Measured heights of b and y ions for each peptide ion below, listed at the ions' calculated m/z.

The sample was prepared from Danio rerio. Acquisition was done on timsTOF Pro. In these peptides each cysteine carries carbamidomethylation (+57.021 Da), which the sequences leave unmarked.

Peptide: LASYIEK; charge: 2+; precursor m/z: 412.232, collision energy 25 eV
276.16: 429 = y2
389.24: 584 = y3
435.22: 209 = b4
552.30: 95 = y4
639.33: 813 = y5
677.35: 101 = b6
710.37: 999 = y6

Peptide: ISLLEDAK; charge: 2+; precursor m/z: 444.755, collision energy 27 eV
201.12: 100 = b2
218.15: 24 = y2
314.21: 106 = b3
333.18: 386 = y3
427.29: 72 = b4
462.22: 339 = y4
575.30: 627 = y5
671.36: 39 = b6
688.39: 454 = y6
775.42: 999 = y7

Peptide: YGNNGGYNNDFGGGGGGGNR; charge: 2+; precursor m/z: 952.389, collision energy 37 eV
346.18: 999 = y3
403.20: 718 = y4
460.23: 324 = y5
506.20: 520 = b5
517.25: 422 = y6
574.27: 183 = y7
631.29: 155 = y8
688.31: 535 = y9
726.28: 127 = b7
835.38: 802 = y10
950.41: 338 = y11
954.37: 549 = b9
1064.45: 127 = y12
1069.40: 338 = b10
1178.49: 886 = y13
1216.47: 352 = b11
1273.49: 591 = b12
1341.56: 436 = y14

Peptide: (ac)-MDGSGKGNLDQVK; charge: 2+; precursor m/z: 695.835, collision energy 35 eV
289.09: 563 = b2
346.11: 999 = b3
374.24: 551 = y3
433.14: 577 = b4
489.27: 243 = y4
602.35: 346 = y5
675.28: 307 = b7
716.39: 833 = y6
773.42: 563 = y7
789.32: 448 = b8
901.51: 141 = y8
902.40: 551 = b9
958.53: 602 = y9
1017.43: 141 = b10
1045.56: 256 = y10
1102.59: 282 = y11
1145.49: 115 = b11
1217.61: 115 = y12

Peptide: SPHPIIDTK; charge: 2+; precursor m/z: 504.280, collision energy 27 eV
248.16: 488 = y2
322.15: 442 = b3
363.19: 282 = y3
419.20: 435 = b4
476.27: 99 = y4
532.29: 214 = b5
645.37: 351 = b6
686.41: 999 = y6
760.40: 198 = b7
823.47: 160 = y7
861.45: 244 = b8

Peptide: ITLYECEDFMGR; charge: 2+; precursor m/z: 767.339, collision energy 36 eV
215.14: 173 = b2
232.14: 241 = y2
328.22: 136 = b3
363.18: 251 = y3
491.29: 204 = b4
510.25: 115 = y4
620.33: 131 = b5
625.28: 732 = y5
754.32: 298 = y6
780.36: 173 = b6
909.40: 110 = b7
914.35: 570 = y7
1043.39: 999 = y8
1171.50: 58 = b9
1206.46: 492 = y9
1319.54: 58 = y10
1420.59: 178 = y11